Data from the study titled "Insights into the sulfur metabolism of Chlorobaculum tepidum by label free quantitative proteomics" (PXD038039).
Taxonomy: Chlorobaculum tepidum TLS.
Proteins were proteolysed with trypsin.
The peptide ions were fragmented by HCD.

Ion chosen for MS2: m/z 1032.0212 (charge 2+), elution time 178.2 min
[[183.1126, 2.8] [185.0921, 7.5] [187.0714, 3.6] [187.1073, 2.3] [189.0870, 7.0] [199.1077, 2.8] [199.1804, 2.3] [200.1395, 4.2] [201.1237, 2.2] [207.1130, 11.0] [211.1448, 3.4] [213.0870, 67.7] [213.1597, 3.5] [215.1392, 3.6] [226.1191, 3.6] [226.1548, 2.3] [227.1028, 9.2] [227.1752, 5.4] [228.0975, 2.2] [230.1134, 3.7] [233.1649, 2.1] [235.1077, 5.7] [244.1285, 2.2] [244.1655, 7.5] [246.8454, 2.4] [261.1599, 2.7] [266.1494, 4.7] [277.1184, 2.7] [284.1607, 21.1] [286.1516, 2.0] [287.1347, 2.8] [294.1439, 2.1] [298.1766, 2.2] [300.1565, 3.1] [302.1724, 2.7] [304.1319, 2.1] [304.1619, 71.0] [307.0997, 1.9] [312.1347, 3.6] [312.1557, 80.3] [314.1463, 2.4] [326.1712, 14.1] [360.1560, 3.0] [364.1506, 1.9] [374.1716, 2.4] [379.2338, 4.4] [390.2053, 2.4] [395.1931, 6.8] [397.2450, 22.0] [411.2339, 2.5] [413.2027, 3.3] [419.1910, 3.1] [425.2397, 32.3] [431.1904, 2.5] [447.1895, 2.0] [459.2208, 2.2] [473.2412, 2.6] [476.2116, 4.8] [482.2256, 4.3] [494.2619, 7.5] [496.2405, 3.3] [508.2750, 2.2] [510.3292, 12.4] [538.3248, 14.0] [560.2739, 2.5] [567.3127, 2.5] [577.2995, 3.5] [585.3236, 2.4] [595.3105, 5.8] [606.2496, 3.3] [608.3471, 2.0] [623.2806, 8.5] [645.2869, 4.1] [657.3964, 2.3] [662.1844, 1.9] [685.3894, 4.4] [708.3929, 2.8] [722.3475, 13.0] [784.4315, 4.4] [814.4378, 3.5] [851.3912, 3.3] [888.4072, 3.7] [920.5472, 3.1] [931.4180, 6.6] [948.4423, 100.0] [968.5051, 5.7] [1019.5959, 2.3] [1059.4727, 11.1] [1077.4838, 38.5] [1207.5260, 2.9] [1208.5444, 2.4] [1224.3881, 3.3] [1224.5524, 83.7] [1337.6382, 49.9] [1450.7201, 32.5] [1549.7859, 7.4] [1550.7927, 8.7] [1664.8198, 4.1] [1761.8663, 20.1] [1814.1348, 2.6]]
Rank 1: TSIPDVLLFEPEVFGDER
ID confidence: very strong, 99%
Modified residues: none; Matched intensity: 80%; Bonds covered: 15 of 17; Source protein: dTDP-4-dehydrorhamnose 3,5-epimerase (rfbC, Q8KFM0); Protein positions: 6-23; Neutral mass: 2062.028 Da
What each peak is:
internal SI-H2O: 183.1126
internal PD-CO: 185.0921
b2: 189.0870
internal EP-CO: 199.1077
internal LL-CO: 199.1804
internal SI: 201.1237
internal IP: 211.1448
internal PD: 213.0870
internal VL: 213.1597
internal EP: 227.1028
internal LL: 227.1752
internal LF-CO: 233.1649
internal LF: 261.1599
internal FE: 277.1184
b3-H2O: 284.1607
y2-H2O: 286.1516
y2-NH3: 287.1347
internal SIP: 298.1766
b3: 302.1724
y2: 304.1619
internal PDV: 312.1557
internal IPD: 326.1712
internal FEP: 374.1716
internal LFE: 390.2053
internal SIPD: 413.2027
y3: 419.1910
internal IPDV: 425.2397
internal PEVF: 473.2412
y4: 476.2116
b5-H2O: 496.2405
internal PDVLL: 538.3248
b6-H2O: 595.3105
y5-NH3: 606.2496
y5: 623.2806
internal PEVFGD: 645.2869
internal PDVLLF: 685.3894
b7-H2O: 708.3929
y6: 722.3475
y7: 851.3912
y8-NH3: 931.4180
y8: 948.4423
y9-H2O: 1059.4727
y9: 1077.4838
y10-NH3: 1207.5260
y10: 1224.5524
y11: 1337.6382
y12: 1450.7201
y13: 1549.7859
y13 isotope: 1550.7927
y14: 1664.8198
y15: 1761.8663